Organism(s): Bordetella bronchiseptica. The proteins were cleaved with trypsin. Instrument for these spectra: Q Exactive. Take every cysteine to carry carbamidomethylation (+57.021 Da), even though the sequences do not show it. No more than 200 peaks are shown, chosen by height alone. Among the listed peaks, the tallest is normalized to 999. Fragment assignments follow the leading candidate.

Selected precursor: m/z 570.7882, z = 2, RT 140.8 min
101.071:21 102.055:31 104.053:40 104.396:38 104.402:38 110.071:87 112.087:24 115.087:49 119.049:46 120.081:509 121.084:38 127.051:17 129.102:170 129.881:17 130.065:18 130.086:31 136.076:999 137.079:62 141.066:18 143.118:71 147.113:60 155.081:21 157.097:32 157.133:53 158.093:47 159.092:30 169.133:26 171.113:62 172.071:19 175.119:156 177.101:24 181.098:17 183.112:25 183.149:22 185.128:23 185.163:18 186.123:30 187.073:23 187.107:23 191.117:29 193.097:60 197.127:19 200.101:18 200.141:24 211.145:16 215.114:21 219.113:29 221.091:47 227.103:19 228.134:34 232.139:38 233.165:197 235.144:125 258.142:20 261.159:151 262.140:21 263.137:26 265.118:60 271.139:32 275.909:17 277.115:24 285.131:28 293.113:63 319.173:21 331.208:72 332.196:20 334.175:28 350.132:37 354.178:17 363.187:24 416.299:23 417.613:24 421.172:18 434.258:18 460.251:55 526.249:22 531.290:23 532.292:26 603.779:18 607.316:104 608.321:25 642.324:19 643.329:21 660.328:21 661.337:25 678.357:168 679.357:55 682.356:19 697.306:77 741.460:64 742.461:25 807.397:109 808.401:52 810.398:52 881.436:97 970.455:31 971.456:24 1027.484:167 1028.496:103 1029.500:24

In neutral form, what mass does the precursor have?
1139.562 Da, i.e. (m/z − 1.00728) × 2.

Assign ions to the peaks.
175.119 y1 +R | 232.139 y2 +G | 331.208 y3 +V | 460.251 y4 +E | 607.316 y5 +F | 678.357 y6 +A | 807.397 y7 +E | 970.455 y8 +Y | 1027.484 y9 +G | 171.113 b2 +IG | 334.175 b3 +Y | 158.093 y1-NH3 | 215.114 y2-NH3 | 661.337 y6-NH3 | 143.118 a2 | 129.102 internal VG-CO | 157.097 internal VG | 191.117 internal AF-CO | 193.097 internal GY-CO | 219.113 internal AF | 221.091 internal GY | 265.118 internal YE-CO | 293.113 internal YE | 350.132 internal GYE | 421.172 internal GYEA | 102.055 Imm-E | 112.087 Imm-R-NH3 | 120.081 Imm-F | 136.076 Imm-Y | 121.084 Imm-F 13C | 137.079 Imm-Y 13C | 608.321 y5 13C | 679.357 y6 13C | 808.401 y7 13C | 971.456 y8 13C | 1028.496 y9 13C | 1029.500 y9 13C2

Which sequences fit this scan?
IGYEAFEVGR, probability 99%